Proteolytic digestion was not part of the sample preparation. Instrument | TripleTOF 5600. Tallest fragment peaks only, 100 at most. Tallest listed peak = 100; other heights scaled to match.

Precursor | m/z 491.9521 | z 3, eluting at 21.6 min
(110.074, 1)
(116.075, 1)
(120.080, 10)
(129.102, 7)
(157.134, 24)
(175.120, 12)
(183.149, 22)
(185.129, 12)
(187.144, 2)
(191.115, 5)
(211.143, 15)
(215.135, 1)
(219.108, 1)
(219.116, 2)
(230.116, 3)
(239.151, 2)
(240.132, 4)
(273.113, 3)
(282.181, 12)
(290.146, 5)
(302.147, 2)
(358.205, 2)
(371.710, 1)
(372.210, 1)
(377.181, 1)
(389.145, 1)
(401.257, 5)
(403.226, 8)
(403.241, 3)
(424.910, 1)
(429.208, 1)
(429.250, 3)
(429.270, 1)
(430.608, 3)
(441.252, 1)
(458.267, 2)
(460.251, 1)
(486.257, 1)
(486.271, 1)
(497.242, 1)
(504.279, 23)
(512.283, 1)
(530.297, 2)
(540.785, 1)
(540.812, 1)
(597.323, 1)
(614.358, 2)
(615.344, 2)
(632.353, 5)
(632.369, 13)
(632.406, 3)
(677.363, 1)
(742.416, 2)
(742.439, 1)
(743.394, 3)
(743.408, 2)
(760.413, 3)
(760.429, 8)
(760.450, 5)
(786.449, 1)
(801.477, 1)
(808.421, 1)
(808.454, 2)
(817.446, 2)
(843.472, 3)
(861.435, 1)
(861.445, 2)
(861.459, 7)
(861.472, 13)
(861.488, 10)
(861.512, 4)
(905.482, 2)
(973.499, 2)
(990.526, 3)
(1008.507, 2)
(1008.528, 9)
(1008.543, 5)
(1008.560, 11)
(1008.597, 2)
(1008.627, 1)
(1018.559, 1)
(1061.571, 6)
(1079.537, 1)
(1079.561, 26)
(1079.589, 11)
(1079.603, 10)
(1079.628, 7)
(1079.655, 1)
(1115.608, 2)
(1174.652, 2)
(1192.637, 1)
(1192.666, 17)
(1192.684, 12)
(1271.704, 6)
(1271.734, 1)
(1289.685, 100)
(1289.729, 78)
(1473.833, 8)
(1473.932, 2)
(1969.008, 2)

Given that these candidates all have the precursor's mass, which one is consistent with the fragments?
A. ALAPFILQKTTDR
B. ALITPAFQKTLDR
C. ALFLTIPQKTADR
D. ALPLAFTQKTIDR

Pick D, ALPLAFTQKTIDR.

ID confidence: high
Assigned peaks:
y11: 1289.73
a2: 157.13
y4: 504.28
LP-CO internal: 183.15
y10: 1192.67
LP internal: 211.14
y5: 632.37
y7: 861.47
b3: 282.18
b2: 185.13
y1: 175.12
y9: 1079.59
immonium F: 120.08
precursor: 1473.83
y3: 403.23
y6: 760.43
y11-H2O: 1271.70
y9-H2O: 1061.57
y2: 290.15
AF-CO internal: 191.12
y8: 1008.54
PLAF internal: 429.25
y7-H2O: 843.47
TQ internal: 230.12
y2-NH3: 273.11
y8-H2O: 990.53
y10-H2O: 1174.65
y6-NH3: 743.41
y6-H2O: 742.42
AF internal: 219.12
PLAFT internal: 530.30
y5-NH3: 615.34
TQK internal: 358.21
TI-CO internal: 187.14
KTID internal: 458.27
y5-H2O: 614.36
y6-NH3^2+: 372.21
FTQ internal: 377.18
y6-H2O^2+: 371.71
precursor-NH3^3+: 486.27
TI internal: 215.14